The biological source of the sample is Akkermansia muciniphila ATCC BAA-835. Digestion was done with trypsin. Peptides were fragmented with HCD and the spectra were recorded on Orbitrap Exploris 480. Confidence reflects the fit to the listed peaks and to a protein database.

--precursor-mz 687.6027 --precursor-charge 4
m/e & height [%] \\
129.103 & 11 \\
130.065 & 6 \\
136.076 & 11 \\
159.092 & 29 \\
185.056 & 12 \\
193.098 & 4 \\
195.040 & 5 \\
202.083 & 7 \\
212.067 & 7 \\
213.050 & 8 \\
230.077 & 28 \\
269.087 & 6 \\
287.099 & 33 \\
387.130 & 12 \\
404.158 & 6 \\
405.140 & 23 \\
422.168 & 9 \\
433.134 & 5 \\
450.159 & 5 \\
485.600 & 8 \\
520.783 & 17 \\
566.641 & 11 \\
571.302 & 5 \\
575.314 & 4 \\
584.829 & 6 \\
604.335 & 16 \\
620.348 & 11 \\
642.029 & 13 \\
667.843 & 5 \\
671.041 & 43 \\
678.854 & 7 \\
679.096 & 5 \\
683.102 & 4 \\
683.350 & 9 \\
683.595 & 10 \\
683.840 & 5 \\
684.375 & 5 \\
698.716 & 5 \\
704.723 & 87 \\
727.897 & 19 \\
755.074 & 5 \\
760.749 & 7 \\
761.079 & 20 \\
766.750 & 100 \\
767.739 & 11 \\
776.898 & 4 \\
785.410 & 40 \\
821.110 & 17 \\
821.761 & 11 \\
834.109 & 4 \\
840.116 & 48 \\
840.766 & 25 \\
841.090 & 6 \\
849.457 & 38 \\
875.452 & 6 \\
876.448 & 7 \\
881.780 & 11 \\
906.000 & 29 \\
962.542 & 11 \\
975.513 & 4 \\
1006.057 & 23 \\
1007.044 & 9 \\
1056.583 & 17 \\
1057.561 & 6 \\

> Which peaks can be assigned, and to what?
136.08 → imm Y
159.09 → imm W
202.08 → a2
212.07 → b2-H2O
213.05 → b2-NH3
230.08 → b2
269.09 → b3-H2O
287.10 → b3
422.17 → a4
433.13 → b4-NH3
450.16 → b4
485.60 → y12 3+
520.78 → y8 2+
566.64 → y14 3+
584.83 → y9 2+
604.34 → y15 3+
620.35 → y10 2+
642.03 → y16 3+
671.04 → y17 3+
683.10 → precursor-H2O 4+
683.35 → precursor-NH3 4+
683.60 → precursor-NH3 4+ iso1
683.84 → precursor-NH3 4+ iso2
684.38 → y11 2+
704.72 → y18 3+
727.90 → y12 2+
766.75 → y19 3+
776.90 → y13-NH3 2+
785.41 → y13 2+
821.11 → y20 3+
840.12 → y21 3+
849.46 → y14 2+
906.00 → y15 2+
962.54 → y16 2+
1006.06 → y17 2+
1056.58 → y18 2+

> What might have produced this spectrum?
DNGYWTSLLKDSQAKPERLNQQR
Est. probability: 99%
Could also be: none close

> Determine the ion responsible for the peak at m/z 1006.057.
The peak at m/z 1006.057 comes from y17 2+, that is, the last 17 residues (SLLKDSQAKPERLNQQR), charge 2+.

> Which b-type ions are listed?
b2, b3 and b4.